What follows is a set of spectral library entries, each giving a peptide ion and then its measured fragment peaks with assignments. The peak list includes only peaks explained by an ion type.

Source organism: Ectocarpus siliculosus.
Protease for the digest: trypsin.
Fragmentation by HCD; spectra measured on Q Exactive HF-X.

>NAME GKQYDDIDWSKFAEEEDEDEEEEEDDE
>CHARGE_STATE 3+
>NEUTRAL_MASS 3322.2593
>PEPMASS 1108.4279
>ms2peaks
	263.09:1.000 = y2
	245.08:0.680 = y2-H2O
	1345.05:0.659 = b22++ 13C
	935.41:0.654 = b8
	1151.48:0.595 = b19++ 13C
	259.09:0.560 = EE internal
	241.08:0.537 = EE-H2O internal
	360.10:0.497 = y3-H2O
	231.06:0.442 = DD internal
	1215.51:0.432 = b20++
	1280.02:0.429 = b21++
	618.19:0.405 = y5-H2O
	820.38:0.401 = b7
	356.11:0.397 = EED-H2O internal
	489.14:0.393 = y4-H2O
	1150.98:0.387 = b19++
	747.23:0.381 = y6-H2O
	1344.54:0.364 = b22++
	592.27:0.350 = b5
	1121.50:0.332 = b9
	1093.47:0.329 = b18++
	876.27:0.324 = y7-H2O
	378.11:0.324 = y3
	1531.59:0.318 = b25++ 13C
	1208.52:0.309 = b10
	370.12:0.304 = EEE-H2O internal
	707.30:0.287 = b6
	1028.93:0.287 = b17++
	1409.06:0.281 = b23++
	507.15:0.274 = y4
	907.41:0.249 = a8
	374.12:0.248 = EED internal
	1271.49:0.237 = b21-NH3++
	503.16:0.224 = EEED internal
	1473.58:0.221 = b24++
	1005.30:0.218 = y8-H2O
	388.14:0.215 = EEE internal
	636.20:0.209 = y5
	842.38:0.204 = b14++
	778.37:0.201 = b13++ 13C
	906.90:0.200 = b15++
	971.41:0.196 = b16++
	1336.03:0.186 = b22-NH3++
	1554.71:0.169 = b13
	314.18:0.165 = b3
	765.24:0.159 = y6
	918.40:0.147 = b8-NH3
	477.24:0.145 = b4
	777.87:0.130 = b13++
	894.29:0.125 = y7
	1683.77:0.124 = b14
	1531.10:0.122 = b25++
	742.35:0.119 = b12++
	1400.05:0.110 = b23-H2O++
	1271.00:0.108 = b21-H2O++
	1483.67:0.108 = b12
	1335.53:0.102 = b22-H2O++
	1812.82:0.101 = b15
	1466.65:0.101 = b12-NH3
	1104.48:0.096 = b9-NH3
	231.10:0.093 = EE-CO internal
Match confidence: 99%

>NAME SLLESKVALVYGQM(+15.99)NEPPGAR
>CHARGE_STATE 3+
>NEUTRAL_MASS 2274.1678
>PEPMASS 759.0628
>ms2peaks
	497.28:1.000 = y5
	173.13:0.246 = a2
	740.37:0.243 = y7
	201.12:0.191 = b2
	175.12:0.182 = y1
	1040.64:0.178 = b10
	941.57:0.176 = b9
	400.23:0.175 = y4
	1072.48:0.151 = y10
	887.41:0.147 = y8
	828.49:0.101 = b8
	823.40:0.097 = y8-CH4SO
	1008.48:0.095 = y10-CH4SO
	249.15:0.088 = y5++
	618.28:0.068 = y11++
	1235.54:0.065 = y11
	480.26:0.057 = y5-NH3
	314.21:0.057 = b3
	349.15:0.053 = YGQ internal
	757.44:0.052 = b7
	246.16:0.052 = y2
	1055.46:0.051 = y10-NH3
	609.76:0.046 = y11-NH3++
	608.31:0.046 = y6-H2O
	809.40:0.045 = y15++
	1203.70:0.044 = b11
	951.46:0.043 = y9-CH4SO
	391.13:0.040 = M(+15.99)NE internal
Match confidence: 99%